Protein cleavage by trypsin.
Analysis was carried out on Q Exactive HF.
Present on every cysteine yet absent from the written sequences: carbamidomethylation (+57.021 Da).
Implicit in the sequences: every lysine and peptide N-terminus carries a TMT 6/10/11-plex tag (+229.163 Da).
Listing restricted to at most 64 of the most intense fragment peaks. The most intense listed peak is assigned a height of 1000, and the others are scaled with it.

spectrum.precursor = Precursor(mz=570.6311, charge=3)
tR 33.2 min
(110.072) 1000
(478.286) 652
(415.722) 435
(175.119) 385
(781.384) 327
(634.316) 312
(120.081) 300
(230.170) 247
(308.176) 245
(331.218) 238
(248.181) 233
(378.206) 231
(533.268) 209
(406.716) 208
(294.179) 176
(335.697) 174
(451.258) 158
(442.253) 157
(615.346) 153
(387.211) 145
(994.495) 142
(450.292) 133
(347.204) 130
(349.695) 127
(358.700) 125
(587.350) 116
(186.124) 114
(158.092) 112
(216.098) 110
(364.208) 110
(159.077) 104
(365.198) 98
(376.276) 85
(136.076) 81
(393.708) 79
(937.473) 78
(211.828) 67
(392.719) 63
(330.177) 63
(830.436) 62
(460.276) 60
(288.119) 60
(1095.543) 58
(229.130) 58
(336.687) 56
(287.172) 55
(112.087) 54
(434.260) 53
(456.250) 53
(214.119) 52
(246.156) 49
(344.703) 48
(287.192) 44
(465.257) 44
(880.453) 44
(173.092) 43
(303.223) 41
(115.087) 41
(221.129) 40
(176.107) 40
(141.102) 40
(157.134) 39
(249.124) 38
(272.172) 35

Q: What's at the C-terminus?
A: R (arginine).

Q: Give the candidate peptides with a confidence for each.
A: TFHTGGVFTGETAR, high

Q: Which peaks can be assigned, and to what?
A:
* 110.07 = immonium H
* 112.09 = immonium R-17
* 120.08 = immonium F
* 158.09 = y1-17
* 159.08 = internal TG
* 173.09 = internal TA
* 175.12 = y1
* 214.12 = internal GGV
* 216.10 = internal TGG
* 221.13 = internal FT-28
* 229.13 = y2-17
* 230.17 = cleaved tag
* 246.16 = y2
* 249.12 = internal FT
* 288.12 = internal TGE
* 303.22 = a1
* 308.18 = b3(2+)
* 330.18 = y3-17
* 331.22 = b1
* 347.20 = y3
* 349.70 = b4-18(2+)
* 358.70 = b4(2+)
* 378.21 = b5-18(2+)
* 387.21 = b5(2+)
* 406.72 = b6-18(2+)
* 415.72 = b6(2+)
* 450.29 = a2
* 456.25 = b7-18(2+)
* 460.28 = b2-18
* 465.26 = b7(2+)
* 478.29 = b2
* 533.27 = y5
* 587.35 = a3
* 615.35 = b3
* 634.32 = y6
* 781.38 = y7
* 830.44 = b6
* 880.45 = y8
* 937.47 = y9
* 994.50 = y10
* 1095.54 = y11

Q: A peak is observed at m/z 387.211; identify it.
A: The signal at m/z 387.211 is annotated b5(2+): the first 5 residues (TFHTG), charge 2+.

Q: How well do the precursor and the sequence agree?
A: The expected m/z is 570.6318, making the error -1.2 ppm.

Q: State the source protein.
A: DNA-directed RNA polymerase subunit beta' (rpoC2, Q31N15), residues 341 to 354; number of other genes with the same peptide: 1.

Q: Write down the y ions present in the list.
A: y1, y2, y3, y5, y6, y7, y8, y9, y10 and y11.